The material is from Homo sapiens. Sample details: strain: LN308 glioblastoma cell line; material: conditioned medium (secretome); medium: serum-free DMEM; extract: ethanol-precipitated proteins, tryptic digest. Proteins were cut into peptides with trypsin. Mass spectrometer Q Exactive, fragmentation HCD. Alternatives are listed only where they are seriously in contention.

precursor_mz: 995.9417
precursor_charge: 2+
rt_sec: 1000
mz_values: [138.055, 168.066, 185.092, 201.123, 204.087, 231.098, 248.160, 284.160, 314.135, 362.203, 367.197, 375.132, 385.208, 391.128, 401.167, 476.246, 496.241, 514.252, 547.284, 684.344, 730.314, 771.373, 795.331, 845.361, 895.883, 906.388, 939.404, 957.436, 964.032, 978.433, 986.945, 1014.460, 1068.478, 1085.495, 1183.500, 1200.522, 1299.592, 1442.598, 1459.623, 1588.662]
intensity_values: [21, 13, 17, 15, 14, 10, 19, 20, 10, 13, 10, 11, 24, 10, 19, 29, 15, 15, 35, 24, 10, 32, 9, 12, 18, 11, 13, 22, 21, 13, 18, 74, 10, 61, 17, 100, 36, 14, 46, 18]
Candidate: LSTTEC[Carbamidomethyl]VDAGGESHANNTK, 0.99
Chemical formula: C78H127N25O34S
Mass error: -0.5 ppm
Matched intensity: 82%
Cleavages seen: 16 of 18
From protein: Peroxidasin homolog (PXDN, Q92626)
Species: Homo sapiens
Precursor neutral mass: 1989.869 Da
Order taken from the database: G11-E12, T18-K19
Ion assignments: 201.123 -> b2, 231.098 -> int(TE), 248.160 -> y2, 284.160 -> b3-18, 362.203 -> y3, 375.132 -> int(C[Carbamidomethyl]VD), 385.208 -> b4-18, 391.128 -> int(TEC[Carbamidomethyl]), 476.246 -> y4, 514.252 -> b5-18, 547.284 -> y5, 684.344 -> y6, 730.314 -> y14^2, 771.373 -> y7, 845.361 -> y16^2, 895.883 -> y17^2, 906.388 -> b8, 939.404 -> y18^2, 957.436 -> y9, 986.945 -> precursor-18^2, 1014.460 -> y10, 1068.478 -> y11-17, 1085.495 -> y11, 1183.500 -> y12-17, 1200.522 -> y12, 1299.592 -> y13, 1442.598 -> y14-17, 1459.623 -> y14, 1588.662 -> y15